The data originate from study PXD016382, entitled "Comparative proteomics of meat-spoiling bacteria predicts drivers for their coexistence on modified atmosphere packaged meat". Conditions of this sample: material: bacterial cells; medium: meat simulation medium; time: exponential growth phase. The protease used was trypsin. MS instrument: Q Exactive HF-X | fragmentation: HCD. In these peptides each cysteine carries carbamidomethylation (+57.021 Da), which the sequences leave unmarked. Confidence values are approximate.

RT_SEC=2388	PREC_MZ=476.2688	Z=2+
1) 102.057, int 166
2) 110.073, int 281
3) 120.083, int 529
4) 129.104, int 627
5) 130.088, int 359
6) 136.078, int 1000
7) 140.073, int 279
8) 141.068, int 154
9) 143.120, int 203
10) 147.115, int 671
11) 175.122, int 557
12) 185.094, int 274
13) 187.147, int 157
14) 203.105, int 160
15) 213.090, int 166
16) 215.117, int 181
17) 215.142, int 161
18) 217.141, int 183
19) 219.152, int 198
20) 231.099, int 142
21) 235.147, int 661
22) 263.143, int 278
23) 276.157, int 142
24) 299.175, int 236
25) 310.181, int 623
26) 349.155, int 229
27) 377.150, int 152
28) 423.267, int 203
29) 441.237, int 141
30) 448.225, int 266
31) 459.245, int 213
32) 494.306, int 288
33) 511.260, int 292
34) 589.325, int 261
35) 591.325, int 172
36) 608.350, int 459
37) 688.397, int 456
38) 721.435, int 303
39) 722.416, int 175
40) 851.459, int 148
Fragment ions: 147.115 y1, 310.181 y2, 423.267 y3, 494.306 y4, 608.350 y5, 721.435 y6, 231.099 b2, 129.104 y1-H2O, 130.088 y1-NH3, 591.325 y5-NH3, 213.090 b2-H2O, 511.260 b5-H2O, 102.057 a1, 203.105 a2, 187.147 int. TL-CO, 215.142 int. TL, 299.175 int. LNA, 136.078 immonium Y
Top hit: ETLNALYK
Match probability: 0.99
Competing matches: -
Calculated monoisotopic mass: 950.5073 Da
Precursor mass error: +16.5 ppm
Matched intensity: 51%
Taxon: Brochothrix thermosphacta